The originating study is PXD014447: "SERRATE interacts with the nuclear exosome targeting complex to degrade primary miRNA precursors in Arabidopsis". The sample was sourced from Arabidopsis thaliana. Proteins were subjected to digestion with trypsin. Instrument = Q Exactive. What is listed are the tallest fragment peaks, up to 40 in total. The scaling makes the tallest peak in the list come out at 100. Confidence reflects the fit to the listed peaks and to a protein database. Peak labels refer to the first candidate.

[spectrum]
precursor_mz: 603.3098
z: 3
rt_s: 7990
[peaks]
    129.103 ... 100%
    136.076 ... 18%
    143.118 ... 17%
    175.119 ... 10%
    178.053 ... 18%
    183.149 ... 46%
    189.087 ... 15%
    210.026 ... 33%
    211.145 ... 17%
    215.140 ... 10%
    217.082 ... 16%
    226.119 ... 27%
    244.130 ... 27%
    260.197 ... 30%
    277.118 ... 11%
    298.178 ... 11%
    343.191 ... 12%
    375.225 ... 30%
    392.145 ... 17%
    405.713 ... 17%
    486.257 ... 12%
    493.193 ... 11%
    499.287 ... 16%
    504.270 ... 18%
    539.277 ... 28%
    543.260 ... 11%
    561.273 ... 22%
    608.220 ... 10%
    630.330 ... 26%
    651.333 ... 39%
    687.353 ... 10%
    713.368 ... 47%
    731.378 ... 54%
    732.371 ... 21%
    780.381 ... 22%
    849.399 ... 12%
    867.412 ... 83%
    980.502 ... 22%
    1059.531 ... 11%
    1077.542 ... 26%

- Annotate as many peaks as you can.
  867.412 = y7, 731.378 = b7, 713.368 = b7-H2O, 183.149 = int. PL-CO, 651.333 = y5, 375.225 = y3, 260.197 = y2, 539.277 = y9²⁺, 244.130 = int. DK, 1077.542 = y9, 630.330 = b6, 780.381 = y6, 980.502 = y8, 504.270 = y4, 211.145 = int. PL, 405.713 = b8-H2O²⁺, 143.118 = a2, 392.145 = int. FED, 217.082 = int. SE, 499.287 = b5, 189.087 = int. SE-CO, 486.257 = y4-H2O, 849.399 = y7-H2O, 1059.531 = y9-H2O, 298.178 = int. PLS, 277.118 = int. EF, 493.193 = int. SEFE

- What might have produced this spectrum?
  1. GLKEAMTPLSEFEDKL (prob. 0.99)